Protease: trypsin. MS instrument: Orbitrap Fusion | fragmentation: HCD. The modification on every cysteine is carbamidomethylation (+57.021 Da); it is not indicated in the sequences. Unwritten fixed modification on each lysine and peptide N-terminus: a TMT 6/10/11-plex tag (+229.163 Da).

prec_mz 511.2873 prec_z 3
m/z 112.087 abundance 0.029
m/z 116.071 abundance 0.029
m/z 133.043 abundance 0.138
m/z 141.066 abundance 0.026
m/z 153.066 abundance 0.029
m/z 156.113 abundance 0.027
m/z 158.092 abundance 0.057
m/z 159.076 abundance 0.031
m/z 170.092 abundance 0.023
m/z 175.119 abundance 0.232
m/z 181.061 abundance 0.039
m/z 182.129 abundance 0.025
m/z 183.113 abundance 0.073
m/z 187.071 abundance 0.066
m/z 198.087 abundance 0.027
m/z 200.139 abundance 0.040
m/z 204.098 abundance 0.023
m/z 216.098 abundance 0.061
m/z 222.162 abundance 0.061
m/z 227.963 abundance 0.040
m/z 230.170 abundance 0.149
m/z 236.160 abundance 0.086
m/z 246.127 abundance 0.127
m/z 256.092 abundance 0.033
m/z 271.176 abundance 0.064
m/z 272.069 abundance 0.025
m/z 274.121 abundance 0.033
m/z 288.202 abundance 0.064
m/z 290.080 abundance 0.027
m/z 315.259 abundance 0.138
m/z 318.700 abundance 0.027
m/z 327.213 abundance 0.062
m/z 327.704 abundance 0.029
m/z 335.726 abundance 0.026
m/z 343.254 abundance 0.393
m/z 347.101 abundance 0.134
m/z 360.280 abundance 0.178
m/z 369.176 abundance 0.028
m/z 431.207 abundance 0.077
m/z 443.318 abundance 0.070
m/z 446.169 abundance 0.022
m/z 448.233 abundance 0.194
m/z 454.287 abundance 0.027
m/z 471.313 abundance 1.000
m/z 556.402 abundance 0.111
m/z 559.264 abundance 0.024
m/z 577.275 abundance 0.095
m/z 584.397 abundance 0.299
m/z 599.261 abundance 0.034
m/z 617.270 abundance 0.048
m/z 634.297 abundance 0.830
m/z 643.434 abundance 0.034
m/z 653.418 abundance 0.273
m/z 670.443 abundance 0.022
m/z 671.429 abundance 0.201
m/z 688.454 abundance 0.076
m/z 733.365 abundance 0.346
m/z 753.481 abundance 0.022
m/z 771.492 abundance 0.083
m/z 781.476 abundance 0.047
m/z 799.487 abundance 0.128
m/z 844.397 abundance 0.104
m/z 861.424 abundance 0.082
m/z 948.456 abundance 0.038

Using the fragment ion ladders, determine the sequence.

Precursor m/z = 511.2873, charge = 3+, neutral mass = 1530.840 Da.

From the C-terminus, the y series, with water plus one proton (19.018) as its origin:
y1 175.119: +156.101 = R
y2 288.202: +113.083 = L/I
y3 448.233: +160.031 = C(+57.02)
y4 577.275: +129.042 = E
y5 634.297: +57.022 = G
y6 733.365: +99.068 = V
y7 861.424: +128.059 = Q
y8 948.456: +87.032 = S
Last y ion to MH+: 583.39 = a stretch that the mass alone does not identify

b series | from N-terminus | start H+ (1.007):
b1 343.254: +342.247 = L/I with the terminal +229.16
b2 471.313: +128.059 = Q
b3 584.397: +113.084 = L/I
b4 671.429: +87.032 = S
b5 799.487: +128.058 = Q

Matched to IQLSQVGECLR, 1530.839 Da calc. Note that the steps do not separate L from I.

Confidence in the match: near certain, 99%
Assignments:
175.12,y1
288.20,y2
448.23,y3
577.28,y4
634.30,y5
733.37,y6
861.42,y7
948.46,y8
343.25,b1
471.31,b2
584.40,b3
671.43,b4
799.49,b5
158.09,y1-NH3
271.18,y2-NH3
431.21,y3-NH3
559.26,y4-H2O
617.27,y5-NH3
844.40,y7-NH3
454.29,b2-NH3
653.42,b4-H2O
781.48,b5-H2O
315.26,a1
443.32,a2
556.40,a3
643.43,a4
771.49,a5
159.08,GE-CO internal
187.07,GE internal
198.09,SQ-H2O internal
216.10,SQ internal
246.13,CL-CO internal
272.07,EC-H2O internal
274.12,CL internal
290.08,EC internal
347.10,GEC internal
446.17,VGEC internal
112.09,immonium R-NH3
133.04,immonium C(cam)
230.17,whole tag